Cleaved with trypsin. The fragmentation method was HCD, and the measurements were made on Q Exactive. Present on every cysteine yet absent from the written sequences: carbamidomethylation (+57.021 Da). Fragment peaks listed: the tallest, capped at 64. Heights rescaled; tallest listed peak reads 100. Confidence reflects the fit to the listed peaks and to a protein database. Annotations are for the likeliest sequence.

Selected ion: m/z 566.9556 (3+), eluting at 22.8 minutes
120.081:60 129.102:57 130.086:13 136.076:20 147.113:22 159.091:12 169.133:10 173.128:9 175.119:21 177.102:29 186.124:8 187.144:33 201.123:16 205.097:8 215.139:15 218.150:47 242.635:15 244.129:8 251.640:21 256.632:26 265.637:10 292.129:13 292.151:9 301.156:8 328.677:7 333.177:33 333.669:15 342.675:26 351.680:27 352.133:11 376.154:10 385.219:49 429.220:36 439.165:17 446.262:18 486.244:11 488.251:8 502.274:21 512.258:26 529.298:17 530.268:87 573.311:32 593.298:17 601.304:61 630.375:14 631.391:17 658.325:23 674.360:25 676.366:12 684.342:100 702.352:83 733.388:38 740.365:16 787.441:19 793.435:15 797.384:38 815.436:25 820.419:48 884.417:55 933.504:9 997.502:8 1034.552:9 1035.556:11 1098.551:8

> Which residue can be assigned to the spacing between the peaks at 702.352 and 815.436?
Peak-to-peak difference 113.084; matches leucine or isoleucine (L/I), residue mass 113.084.

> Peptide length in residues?
16 amino acid residues.

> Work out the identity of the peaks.
684.342 -> b7-H2O, 530.268 -> b5, 702.352 -> b7, 601.304 -> b6, 120.081 -> imm. F, 129.102 -> y1-H2O, 884.417 -> y8, 820.419 -> y8-CH4SO, 218.150 -> y2, 797.384 -> y7, 733.388 -> y7-CH4SO, 429.220 -> b4, 333.177 -> y3, 187.144 -> internal TL-CO, 573.311 -> a6, 177.102 -> internal GF-CO, 351.680 -> b7++, 512.258 -> b5-H2O, 342.675 -> b7-H2O++, 256.632 -> b5-H2O++, 674.360 -> a7, 815.436 -> b8, 147.113 -> y1, 502.274 -> a5, 787.441 -> a8, 446.262 -> y4, 593.298 -> y5, 529.298 -> y5-CH4SO, 439.165 -> internal SGFM(ox), 740.365 -> y6, 201.123 -> y2-NH3, 215.139 -> internal TL, 292.129 -> internal SGF, 130.086 -> y1-NH3, 676.366 -> y6-CH4SO, 352.133 -> internal GFM(ox), 1035.556 -> y10-CH4SO isotope, 376.154 -> internal M(ox)ID, 265.637 -> b5++, 933.504 -> y9-CH4SO, 1034.552 -> y10-CH4SO, 292.151 -> b6-H2O++, 1098.551 -> y10, 301.156 -> b6++, 997.502 -> y9, 205.097 -> internal GF

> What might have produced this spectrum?
RGTNTATLSGFM(ox)IDAK (prob. 99%)

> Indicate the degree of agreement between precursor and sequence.
The calculated m/z equals 566.9542; accordingly, the error equals +2.5 ppm.

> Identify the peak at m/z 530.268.
At m/z 530.268 the ion is b5, which denotes the first 5 residues (RGTNT), charge 1+.